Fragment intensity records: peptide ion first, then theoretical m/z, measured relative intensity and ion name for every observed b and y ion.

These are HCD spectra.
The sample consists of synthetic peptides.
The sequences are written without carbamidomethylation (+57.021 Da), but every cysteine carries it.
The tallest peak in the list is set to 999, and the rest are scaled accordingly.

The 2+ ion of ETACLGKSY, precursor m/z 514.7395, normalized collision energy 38
182.081 | 573 [y1]
231.098 | 177 [b2]
269.113 | 454 [y2]
284.160 | 9 [y5²⁺]
302.135 | 12 [b3]
364.176 | 148 [y6²⁺]
397.208 | 389 [y3]
424.203 | 11 [b8²⁺]
454.230 | 999 [y4]
462.165 | 32 [b4]
567.314 | 473 [y5]
727.344 | 248 [y6]
798.381 | 158 [y7]
847.398 | 16 [b8]
899.429 | 18 [y8]

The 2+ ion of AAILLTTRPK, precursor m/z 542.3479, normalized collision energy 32
143.081 | 118 [b2]
147.113 | 38 [y1]
244.166 | 119 [y2]
256.166 | 999 [b3]
301.685 | 10 [y5²⁺]
358.227 | 65 [y6²⁺]
369.250 | 349 [b4]
400.267 | 58 [y3]
414.769 | 188 [y7²⁺]
420.769 | 2 [b8²⁺]
471.311 | 159 [y8²⁺]
482.334 | 33 [b5]
501.314 | 198 [y4]
506.829 | 57 [y9²⁺]
583.381 | 7 [b6]
602.362 | 871 [y5]
715.446 | 926 [y6]
828.530 | 580 [y7]
840.530 | 51 [b8]
941.614 | 65 [y8]
1012.651 | 7 [y9]

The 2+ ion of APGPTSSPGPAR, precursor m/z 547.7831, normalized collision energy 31
169.097 | 220 [b2]
175.119 | 110 [y1]
226.119 | 191 [b3]
435.227 | 251 [y9²⁺]
463.738 | 200 [y10²⁺]
497.283 | 220 [y5]
511.251 | 29 [b6]
512.265 | 999 [y11²⁺]
584.315 | 151 [y6]
671.347 | 142 [y7]
869.448 | 121 [y9]
926.469 | 458 [y10]

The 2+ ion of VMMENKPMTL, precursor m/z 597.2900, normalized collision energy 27
132.102 | 90 [y1]
231.116 | 419 [b2]
233.150 | 180 [y2]
362.157 | 48 [b3]
461.243 | 135 [y4]
482.236 | 182 [y8²⁺]
531.743 | 62 [b9²⁺]
547.756 | 127 [y9²⁺]
589.338 | 73 [y5]
703.381 | 232 [y6]
832.423 | 340 [y7]
961.430 | 97 [b8]
963.464 | 999 [y8]
1062.478 | 62 [b9]
1094.504 | 153 [y9]

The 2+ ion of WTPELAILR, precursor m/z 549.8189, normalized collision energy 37
175.119 | 118 [y1]
288.134 | 53 [b2]
288.203 | 45 [y2]
401.287 | 63 [y3]
406.255 | 169 [y7²⁺]
456.779 | 5 [y8²⁺]
472.324 | 227 [y4]
585.408 | 493 [y5]
714.451 | 337 [y6]
811.504 | 999 [y7]
912.551 | 51 [y8]

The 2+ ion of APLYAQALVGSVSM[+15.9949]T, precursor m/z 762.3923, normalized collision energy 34
120.066 | 92 [y1]
169.097 | 596 [b2]
267.101 | 833 [y2]
282.181 | 536 [b3]
354.133 | 889 [y3]
445.245 | 760 [b4]
453.201 | 70 [y4]
516.282 | 388 [b5]
540.233 | 42 [y5]
597.255 | 85 [y6]
644.340 | 954 [b6]
696.323 | 81 [y7]
715.377 | 924 [b7]
828.461 | 999 [b8]
927.530 | 466 [b9]
984.551 | 186 [b10]
1071.583 | 111 [b11]